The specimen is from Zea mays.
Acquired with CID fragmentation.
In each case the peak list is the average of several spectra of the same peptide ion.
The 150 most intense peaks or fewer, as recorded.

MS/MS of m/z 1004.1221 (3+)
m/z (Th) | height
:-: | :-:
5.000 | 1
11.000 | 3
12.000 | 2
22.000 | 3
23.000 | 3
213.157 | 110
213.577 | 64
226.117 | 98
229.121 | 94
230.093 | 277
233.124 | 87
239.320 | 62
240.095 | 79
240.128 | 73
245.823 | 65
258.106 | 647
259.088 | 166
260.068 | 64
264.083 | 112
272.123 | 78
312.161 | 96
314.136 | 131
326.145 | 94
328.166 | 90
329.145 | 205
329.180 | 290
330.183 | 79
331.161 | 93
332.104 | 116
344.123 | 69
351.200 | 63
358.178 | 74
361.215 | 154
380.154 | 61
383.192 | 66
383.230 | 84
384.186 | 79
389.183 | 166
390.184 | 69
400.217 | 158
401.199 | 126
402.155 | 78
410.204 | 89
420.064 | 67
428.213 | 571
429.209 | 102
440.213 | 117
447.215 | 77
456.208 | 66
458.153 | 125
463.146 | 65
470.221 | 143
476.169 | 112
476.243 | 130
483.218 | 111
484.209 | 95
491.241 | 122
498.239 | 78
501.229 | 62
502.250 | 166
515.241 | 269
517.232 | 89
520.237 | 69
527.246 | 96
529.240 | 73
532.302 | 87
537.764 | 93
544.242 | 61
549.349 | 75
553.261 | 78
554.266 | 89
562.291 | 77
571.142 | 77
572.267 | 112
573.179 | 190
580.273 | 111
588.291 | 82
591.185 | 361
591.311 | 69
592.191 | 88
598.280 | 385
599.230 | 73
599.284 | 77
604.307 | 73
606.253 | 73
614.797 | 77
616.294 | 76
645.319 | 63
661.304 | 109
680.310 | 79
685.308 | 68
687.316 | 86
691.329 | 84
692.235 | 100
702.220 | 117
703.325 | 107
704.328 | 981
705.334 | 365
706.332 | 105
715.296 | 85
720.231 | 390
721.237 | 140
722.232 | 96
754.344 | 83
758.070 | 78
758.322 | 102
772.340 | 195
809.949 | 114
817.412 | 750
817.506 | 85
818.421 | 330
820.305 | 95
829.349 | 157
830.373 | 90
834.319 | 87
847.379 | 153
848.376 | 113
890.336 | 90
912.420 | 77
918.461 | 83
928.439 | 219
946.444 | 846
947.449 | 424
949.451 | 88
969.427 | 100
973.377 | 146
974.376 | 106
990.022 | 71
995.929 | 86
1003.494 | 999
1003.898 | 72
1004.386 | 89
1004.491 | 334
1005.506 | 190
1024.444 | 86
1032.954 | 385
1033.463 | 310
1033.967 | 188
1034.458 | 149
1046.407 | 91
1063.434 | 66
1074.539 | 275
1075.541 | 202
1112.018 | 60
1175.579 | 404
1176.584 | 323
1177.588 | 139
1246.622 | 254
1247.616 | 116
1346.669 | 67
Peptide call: AADVASTSSGVPC[+57.0215]MSDEVATAWLNNN[+0.9840]SVR [0.90]
Modified residues: carbamidomethylation on C13 and deamidation on N26 | Molecular formula: C123H196N36O48S2 | Explained intensity: 58% | Bonds covered: 15 of 28
Peak identities: [(361.215, "y3+ +SVR"), (476.243, "y4+ +N[+0.9840]"), (704.328, "y6+ +NN"), (817.412, "y7+ +L"), (502.250, "y8++ +W"), (1074.539, "y9+ +A"), (537.764, "y9++"), (1175.579, "y10+ +T"), (588.291, "y10++"), (1246.622, "y11+ +A"), (1032.954, "y18++"), (258.106, "b3+ +AAD"), (428.213, "b5+ +VA"), (515.241, "b6+ +S"), (616.294, "b7+ +T"), (703.325, "b8+ +S"), (847.379, "b10+ +SG"), (946.444, "b11+ +V"), (572.267, "y5-H2O+"), (687.316, "y6-NH3+"), (614.797, "y11-H2O++"), (830.373, "y15-NH3++"), (1024.444, "y18-NH3++"), (240.095, "b3-H2O+"), (410.204, "b5-H2O+"), (598.280, "b7-H2O+"), (685.308, "b8-H2O+"), (772.340, "b9-H2O+"), (829.349, "b10-H2O+"), (928.439, "b11-H2O+"), (400.217, "a5+"), (918.461, "a11+"), (229.121, "int EV"), (331.161, "int SSGV"), (332.104, "int SDE"), (344.123, "int NNN[+0.9840]"), (401.199, "int EVAT"), (463.146, "int MSDE"), (476.169, "int PC[+57.0215]MS"), (591.185, "int PC[+57.0215]MSD"), (720.231, "int PC[+57.0215]MSDE"), (429.209, "b5+ 13C"), (592.191, "int PC[+57.0215]MSD 13C"), (599.284, "b7-H2O+ 13C"), (705.334, "y6+ 13C"), (706.332, "y6+ 13C2"), (721.237, "int PC[+57.0215]MSDE 13C"), (722.232, "int PC[+57.0215]MSDE 13C2"), (818.421, "y7+ 13C"), (848.376, "b10+ 13C"), (947.449, "b11+ 13C"), (1033.463, "y18++ 13C"), (1033.967, "y18++ 13C2"), (1034.458, "y18++ 13C3"), (1075.541, "y9+ 13C"), (1176.584, "y10+ 13C"), (1177.588, "y10+ 13C2"), (1247.616, "y11+ 13C")]